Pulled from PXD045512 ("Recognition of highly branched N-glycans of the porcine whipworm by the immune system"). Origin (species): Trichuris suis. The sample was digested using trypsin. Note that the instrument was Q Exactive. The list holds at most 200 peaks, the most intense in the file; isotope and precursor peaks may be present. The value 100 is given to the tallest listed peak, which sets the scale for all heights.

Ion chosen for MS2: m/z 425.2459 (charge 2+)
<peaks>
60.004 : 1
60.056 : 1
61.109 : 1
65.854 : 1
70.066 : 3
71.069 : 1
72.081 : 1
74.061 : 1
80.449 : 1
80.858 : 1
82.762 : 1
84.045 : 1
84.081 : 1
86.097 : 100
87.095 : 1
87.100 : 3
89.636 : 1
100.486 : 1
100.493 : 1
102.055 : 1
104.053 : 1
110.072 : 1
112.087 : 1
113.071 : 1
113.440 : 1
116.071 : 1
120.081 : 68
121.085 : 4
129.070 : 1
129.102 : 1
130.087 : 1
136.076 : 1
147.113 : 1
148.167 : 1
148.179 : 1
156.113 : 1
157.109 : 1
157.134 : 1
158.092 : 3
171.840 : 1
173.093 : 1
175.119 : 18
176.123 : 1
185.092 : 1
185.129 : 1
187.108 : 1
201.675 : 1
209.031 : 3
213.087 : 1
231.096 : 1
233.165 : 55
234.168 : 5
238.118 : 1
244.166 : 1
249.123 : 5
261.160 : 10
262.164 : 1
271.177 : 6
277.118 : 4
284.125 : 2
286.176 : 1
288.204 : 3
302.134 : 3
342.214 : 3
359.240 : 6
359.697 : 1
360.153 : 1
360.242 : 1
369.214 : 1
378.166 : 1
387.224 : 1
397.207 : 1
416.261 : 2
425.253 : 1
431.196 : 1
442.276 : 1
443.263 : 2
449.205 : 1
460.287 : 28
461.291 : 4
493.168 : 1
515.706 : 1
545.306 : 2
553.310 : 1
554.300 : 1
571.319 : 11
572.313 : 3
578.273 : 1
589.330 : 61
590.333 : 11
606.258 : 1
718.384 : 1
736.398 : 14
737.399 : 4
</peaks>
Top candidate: LFETALR
Confidence: 99%
Modified residues: none
Molecular formula: C39H64N10O11
Mass error: +1.9 ppm
Share of listed intensity explained: 91%
Backbone bonds with an ion: 6 of 6
Protein match: Tyrosinase copper-binding domain-containing protein (M513_03173, A0A085N949)
Protein positions: 200-206
Organism: Trichuris suis
Neutral mass: 848.477 Da
Peak labels: [(74.061, "T immonium"), (84.045, "E-H2O immonium"), (86.097, "L/I immonium"), (87.100, "L/I immonium iso1"), (102.055, "E immonium"), (112.087, "R-NH3 immonium"), (120.081, "F immonium"), (121.085, "F immonium iso1"), (157.109, "y1-H2O"), (157.134, "internal AL-CO"), (158.092, "y1-NH3"), (173.093, "internal TA"), (175.119, "y1"), (176.123, "y1 iso1"), (185.129, "internal AL"), (213.087, "internal ET-H2O"), (231.096, "internal ET"), (233.165, "a2"), (234.168, "a2 iso1"), (249.123, "internal FE-CO"), (261.160, "b2"), (262.164, "b2 iso1"), (271.177, "y2-NH3"), (277.118, "internal FE"), (284.125, "internal ETA-H2O"), (286.176, "internal TAL"), (288.204, "y2"), (302.134, "internal ETA"), (342.214, "y3-NH3"), (359.240, "y3"), (359.697, "y6-H2O++"), (360.153, "internal FET-H2O"), (360.242, "y3 iso1"), (378.166, "internal FET"), (442.276, "y4-H2O"), (443.263, "y4-NH3"), (449.205, "internal FETA"), (460.287, "y4"), (461.291, "y4 iso1"), (571.319, "y5-H2O"), (589.330, "y5"), (590.333, "y5 iso1"), (718.384, "y6-H2O"), (736.398, "y6"), (737.399, "y6 iso1")]